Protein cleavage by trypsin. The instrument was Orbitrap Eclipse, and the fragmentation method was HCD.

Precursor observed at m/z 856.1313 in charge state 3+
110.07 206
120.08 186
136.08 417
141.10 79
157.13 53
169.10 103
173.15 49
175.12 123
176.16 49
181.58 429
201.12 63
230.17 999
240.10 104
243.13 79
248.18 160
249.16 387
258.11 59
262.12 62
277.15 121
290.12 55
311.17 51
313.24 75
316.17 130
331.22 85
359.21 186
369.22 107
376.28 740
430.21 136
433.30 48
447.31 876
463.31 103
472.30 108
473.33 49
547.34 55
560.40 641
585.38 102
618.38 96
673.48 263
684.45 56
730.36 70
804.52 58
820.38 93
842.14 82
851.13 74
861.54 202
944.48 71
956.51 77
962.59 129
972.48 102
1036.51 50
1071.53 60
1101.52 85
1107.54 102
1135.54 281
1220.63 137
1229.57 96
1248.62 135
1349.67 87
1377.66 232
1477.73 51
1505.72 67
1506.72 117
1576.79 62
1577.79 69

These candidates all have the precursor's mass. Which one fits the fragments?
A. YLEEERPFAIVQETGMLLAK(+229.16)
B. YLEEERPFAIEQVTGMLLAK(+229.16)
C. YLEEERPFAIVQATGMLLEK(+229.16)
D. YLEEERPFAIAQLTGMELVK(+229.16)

Candidate B. Matches among the b and y ions: 11 for A, 13 for B, 5 for C and 5 for D.

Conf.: 0.99
Ions assigned:
y1	376.28
y2	447.31
y3	560.40
y4	673.48
y5	804.52
y6	861.54
y7	962.59
b2	277.15
b6	820.38
b9	1135.54
b10	1248.62
b11	1377.66
b12	1505.72
a2	249.16
a9	1107.54
a10	1220.63
a11	1349.67
a12	1477.73
internal VT	201.12
internal EQ-H2O	240.10
internal LE	243.13
internal EQ	258.11
internal TGM	290.12
internal PFA	316.17
imm(F)	120.08
imm(Y)	136.08
tag ion	230.17
b12 isotope	1506.72